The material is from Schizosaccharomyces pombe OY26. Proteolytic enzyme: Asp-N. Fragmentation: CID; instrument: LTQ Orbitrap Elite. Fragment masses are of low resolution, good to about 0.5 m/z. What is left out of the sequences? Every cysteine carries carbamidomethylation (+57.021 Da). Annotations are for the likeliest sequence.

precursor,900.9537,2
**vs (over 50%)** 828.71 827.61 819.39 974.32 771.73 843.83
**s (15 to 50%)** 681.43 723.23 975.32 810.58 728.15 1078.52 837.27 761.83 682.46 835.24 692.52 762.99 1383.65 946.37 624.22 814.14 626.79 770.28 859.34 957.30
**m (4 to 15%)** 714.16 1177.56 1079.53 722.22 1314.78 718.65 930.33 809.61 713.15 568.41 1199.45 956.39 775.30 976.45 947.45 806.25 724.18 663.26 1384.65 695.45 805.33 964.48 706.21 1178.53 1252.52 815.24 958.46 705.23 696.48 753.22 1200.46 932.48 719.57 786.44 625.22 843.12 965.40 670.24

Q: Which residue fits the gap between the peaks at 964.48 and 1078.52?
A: The two peaks differ by 114.04; this matches asparagine (N), residue mass 114.04.

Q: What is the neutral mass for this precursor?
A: M = (m/z − 1.00728) × 2 = 1799.893 Da.

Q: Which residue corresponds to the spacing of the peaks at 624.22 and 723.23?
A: A residue mass of 99.07, that of valine (V), matches the observed gap of 99.01.

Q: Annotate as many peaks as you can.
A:
- 624.22: b6
- 625.22: b6 isotope
- 705.23: b7-H2O
- 706.21: b7-NH3
- 723.23: b7
- 724.18: b7 isotope
- 786.44: y14(2+)
- 827.61: y8
- 837.27: b8
- 843.83: y16(2+)
- 956.39: b9-H2O
- 957.30: b9-NH3
- 958.46: b9-NH3 isotope
- 964.48: y9
- 965.40: y9 isotope
- 974.32: b9
- 975.32: b9 isotope
- 1078.52: y10
- 1079.53: y10 isotope
- 1177.56: y11
- 1178.53: y11 isotope
- 1199.45: b11
- 1200.46: b11 isotope
- 1252.52: b12-H2O
- 1314.78: y12
- 1383.65: b13
- 1384.65: b13 isotope

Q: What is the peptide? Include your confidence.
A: DGGEQHVNHPKAIASLQ, probability 99%

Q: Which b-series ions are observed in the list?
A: b6, b7, b8, b9, b11 and b13.

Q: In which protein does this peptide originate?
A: Glutamate synthase [NADH] (glt1, Q9C102), residues 871 to 887.

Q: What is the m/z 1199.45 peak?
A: Peak m/z 1199.45 -> b11: the first 11 residues (DGGEQHVNHPK), charge 1+.